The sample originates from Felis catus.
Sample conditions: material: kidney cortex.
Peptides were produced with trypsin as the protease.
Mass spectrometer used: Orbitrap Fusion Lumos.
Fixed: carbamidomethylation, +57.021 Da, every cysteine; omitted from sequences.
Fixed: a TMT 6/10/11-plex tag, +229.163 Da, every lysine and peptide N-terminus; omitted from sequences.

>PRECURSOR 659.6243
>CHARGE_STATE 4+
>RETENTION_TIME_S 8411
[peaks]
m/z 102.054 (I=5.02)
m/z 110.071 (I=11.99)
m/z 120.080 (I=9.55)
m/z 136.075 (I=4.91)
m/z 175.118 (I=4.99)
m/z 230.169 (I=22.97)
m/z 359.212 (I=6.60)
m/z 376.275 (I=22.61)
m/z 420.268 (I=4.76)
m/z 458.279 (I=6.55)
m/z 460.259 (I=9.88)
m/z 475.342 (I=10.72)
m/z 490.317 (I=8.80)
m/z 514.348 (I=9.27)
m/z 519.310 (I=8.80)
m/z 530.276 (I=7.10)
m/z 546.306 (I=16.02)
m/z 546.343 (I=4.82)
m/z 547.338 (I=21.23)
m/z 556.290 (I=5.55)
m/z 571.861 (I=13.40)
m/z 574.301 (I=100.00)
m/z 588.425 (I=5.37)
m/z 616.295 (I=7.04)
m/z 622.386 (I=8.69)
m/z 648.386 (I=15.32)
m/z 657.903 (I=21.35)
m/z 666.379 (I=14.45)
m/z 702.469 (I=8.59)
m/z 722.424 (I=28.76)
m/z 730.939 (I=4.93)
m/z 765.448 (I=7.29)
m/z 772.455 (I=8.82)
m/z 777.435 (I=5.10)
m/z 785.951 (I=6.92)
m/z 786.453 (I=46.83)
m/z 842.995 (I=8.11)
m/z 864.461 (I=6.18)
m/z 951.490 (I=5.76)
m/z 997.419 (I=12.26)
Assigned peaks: y1 +K 376.275 | y2 +N 490.317 | y3 +G 547.338 | y4 +T 648.386 | y5 +E 777.435 | y6 +S 864.461 | y7 +S 951.490 | b2 +ID 458.279 | b5^2+ +VLK 514.348 | b6^2+ +D 571.861 | b7^2+ +T 622.386 | b8^2+ +A 657.903 | b9^2+ +E 722.424 | b10^2+ +Q 786.453 | b11^2+ +I 842.995 | immonium E 102.054 | intact tag 230.169
Rank 1: IDVLKDTAEQISSETGNK
Conf.: 99%
PTMs: only the fixed ones | Theoretical neutral mass: 2634.4685 Da | Precursor error: -0.1 ppm | Bonds covered: 14 of 17 | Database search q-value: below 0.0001 | Organism: Felis catus | Order taken from the database: I1-D2, V3-K5